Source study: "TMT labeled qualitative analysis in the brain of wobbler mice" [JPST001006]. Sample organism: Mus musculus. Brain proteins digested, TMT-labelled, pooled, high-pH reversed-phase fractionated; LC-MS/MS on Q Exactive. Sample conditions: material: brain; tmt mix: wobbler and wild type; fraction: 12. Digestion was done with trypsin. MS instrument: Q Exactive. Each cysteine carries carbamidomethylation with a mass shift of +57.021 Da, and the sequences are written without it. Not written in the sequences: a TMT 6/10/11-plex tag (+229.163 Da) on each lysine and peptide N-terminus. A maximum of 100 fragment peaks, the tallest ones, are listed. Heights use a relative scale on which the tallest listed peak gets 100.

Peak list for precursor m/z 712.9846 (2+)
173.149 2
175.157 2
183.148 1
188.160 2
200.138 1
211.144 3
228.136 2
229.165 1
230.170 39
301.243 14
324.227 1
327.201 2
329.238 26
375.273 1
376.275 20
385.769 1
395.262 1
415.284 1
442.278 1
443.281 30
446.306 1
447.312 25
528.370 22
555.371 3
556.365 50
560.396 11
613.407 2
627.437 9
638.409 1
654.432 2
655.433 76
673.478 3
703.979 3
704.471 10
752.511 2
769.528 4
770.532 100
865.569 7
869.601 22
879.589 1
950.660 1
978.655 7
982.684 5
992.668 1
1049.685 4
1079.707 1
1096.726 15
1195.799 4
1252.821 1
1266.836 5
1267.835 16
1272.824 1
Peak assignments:
* 770.532 = y5+
* 655.433 = b4+
* 556.365 = b3+
* 230.170 = cleaved tag
* 443.281 = b2+
* 329.238 = b1+
* 447.312 = y2+
* 528.370 = a3+
* 869.601 = y6+
* 376.275 = y1+
* 1096.726 = y8+
* 301.243 = a1+
* 560.396 = y3+
* 704.471 = precursor-NH3++
* 627.437 = a4+
* 865.569 = b6+
* 978.655 = b7+
* 982.684 = y7+
* 1049.685 = b8+
* 703.979 = precursor-H2O++
* 673.478 = y4+
* 211.144 = int PL
* 327.201 = int NIV
* 228.136 = int NI
* 415.284 = a2+
* 324.227 = int PLI
* 395.262 = int PLIA
* 183.148 = int PL-CO
* 385.769 = y5++
* 950.660 = a7+
* 638.409 = b4-NH3+
* 1079.707 = y8-NH3+
* 200.138 = int NI-CO
Call: VNIVPLIAK, 55%; else VNIVPILAK, 45%
Neutral mass: 1423.955 Da